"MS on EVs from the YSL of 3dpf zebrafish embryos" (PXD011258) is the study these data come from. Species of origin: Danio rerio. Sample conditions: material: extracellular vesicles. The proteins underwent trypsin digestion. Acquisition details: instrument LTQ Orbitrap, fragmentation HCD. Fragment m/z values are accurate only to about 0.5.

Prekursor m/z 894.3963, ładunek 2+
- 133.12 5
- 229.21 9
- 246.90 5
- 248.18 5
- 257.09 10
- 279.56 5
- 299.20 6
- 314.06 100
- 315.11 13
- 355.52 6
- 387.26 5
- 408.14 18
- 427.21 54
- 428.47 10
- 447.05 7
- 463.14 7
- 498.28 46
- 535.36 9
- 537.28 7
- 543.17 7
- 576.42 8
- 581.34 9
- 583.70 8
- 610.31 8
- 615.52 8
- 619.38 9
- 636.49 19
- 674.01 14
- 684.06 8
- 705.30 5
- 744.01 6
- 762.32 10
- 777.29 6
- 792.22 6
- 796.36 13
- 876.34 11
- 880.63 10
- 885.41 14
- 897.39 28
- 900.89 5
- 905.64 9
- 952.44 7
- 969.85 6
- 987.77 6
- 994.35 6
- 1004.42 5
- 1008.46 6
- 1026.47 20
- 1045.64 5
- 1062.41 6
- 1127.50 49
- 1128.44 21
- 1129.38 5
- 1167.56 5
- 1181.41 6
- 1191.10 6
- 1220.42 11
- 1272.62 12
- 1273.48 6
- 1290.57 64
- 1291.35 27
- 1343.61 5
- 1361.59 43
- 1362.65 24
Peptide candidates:
1) [Formyl]-DIGLAYTETC[Carbamidomethyl]VEC[Carbamidomethyl]TK, 90%
Molecular formula: C74H118N18O29S2 | Calculated monoisotopic mass: 1786.7754 Da | Precursor error: +1.5 ppm | Cleavages seen: 12 of 14 | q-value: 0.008 | From protein: Vitellogenin 2 (vtg2, Q1MTC4) | Organism: Danio rerio | Residues the ladder does not order: D1-I2, T14-K15
Interpreted peaks: y2 248.18 | y3 408.14 | y4 537.28 | y5 636.49 | y6 796.36 | y7 897.39 | y8 1026.47 | y9 1127.50 | y10 1290.57 | y11 1361.59 | b2 257.09 | b3 314.06 | b4 427.21 | b5 498.28 | b7 762.32 | y5-NH3 619.38 | y8-H2O 1008.46 | y10-H2O 1272.62 | y11-H2O 1343.61 | a2 229.21 | precursor-H2O++ 885.41 | y9 isotope 1128.44